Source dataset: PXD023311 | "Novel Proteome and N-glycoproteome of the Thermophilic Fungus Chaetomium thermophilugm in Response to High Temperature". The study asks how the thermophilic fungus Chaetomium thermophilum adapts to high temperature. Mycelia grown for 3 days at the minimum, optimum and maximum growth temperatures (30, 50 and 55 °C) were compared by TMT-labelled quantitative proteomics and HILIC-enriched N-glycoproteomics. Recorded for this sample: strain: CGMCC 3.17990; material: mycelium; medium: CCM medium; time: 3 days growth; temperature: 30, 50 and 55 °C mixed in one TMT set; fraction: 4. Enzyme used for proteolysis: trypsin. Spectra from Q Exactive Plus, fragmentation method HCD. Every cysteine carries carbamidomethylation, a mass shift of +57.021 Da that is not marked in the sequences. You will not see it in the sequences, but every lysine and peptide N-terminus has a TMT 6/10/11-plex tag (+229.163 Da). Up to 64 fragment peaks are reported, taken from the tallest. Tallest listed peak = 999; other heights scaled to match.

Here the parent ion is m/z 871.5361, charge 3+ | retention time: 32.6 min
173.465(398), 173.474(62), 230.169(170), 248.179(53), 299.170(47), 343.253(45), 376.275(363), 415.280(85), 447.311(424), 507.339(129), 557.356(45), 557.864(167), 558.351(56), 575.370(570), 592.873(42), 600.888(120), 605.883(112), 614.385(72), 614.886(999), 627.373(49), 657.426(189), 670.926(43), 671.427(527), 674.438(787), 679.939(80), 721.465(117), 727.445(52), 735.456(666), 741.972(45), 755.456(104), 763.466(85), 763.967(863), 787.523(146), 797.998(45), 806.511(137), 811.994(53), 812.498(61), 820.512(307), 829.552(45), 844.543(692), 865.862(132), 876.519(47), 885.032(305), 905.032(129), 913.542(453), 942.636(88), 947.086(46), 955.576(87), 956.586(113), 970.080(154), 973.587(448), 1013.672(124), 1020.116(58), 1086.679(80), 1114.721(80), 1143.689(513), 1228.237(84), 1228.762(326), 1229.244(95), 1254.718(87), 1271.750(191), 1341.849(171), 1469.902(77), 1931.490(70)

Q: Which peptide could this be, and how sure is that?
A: IKELATNIQGLEGIVQAK
Estimated probability: 0.99

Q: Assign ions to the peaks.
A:
mz,ion
376.275,y1
447.311,y2
575.370,y3
674.438,y4
787.523,y5
844.543,y6
973.587,y7
1143.689,y9
1271.750,y10
343.253,b1
829.552,b3
415.280,b3++
942.636,b4
1013.672,b5
507.339,b5++
1114.721,b6
557.864,b6++
1228.762,b7
614.886,b7++
1341.849,b8
671.427,b8++
1469.902,b9
735.456,b9++
763.967,b10++
820.512,b11++
885.032,b12++
913.542,b13++
970.080,b14++
557.356,y3-H2O
955.576,y7-H2O
1254.718,y10-NH3
627.373,y10-H2O++
605.883,b7-H2O++
755.456,b10-NH3++
811.994,b11-NH3++
876.519,b12-NH3++
905.032,b13-NH3++
865.862,precursor-NH3+++
299.170,int IQG
230.169,intact tag
812.498,b11-NH3++ M+1

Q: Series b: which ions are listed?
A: b1, b3, b4, b5, b6, b7, b8, b9, b10, b11, b12, b13 and b14.

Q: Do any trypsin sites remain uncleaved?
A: Missed cleavage count: 1; located after K2.

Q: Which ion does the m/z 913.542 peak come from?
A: Peak at m/z 913.542, assigned b13++: the first 13 residues (IKELATNIQGLEG), charge 2+.

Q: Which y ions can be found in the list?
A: y1, y2, y3, y4, y5, y6, y7, y9 and y10.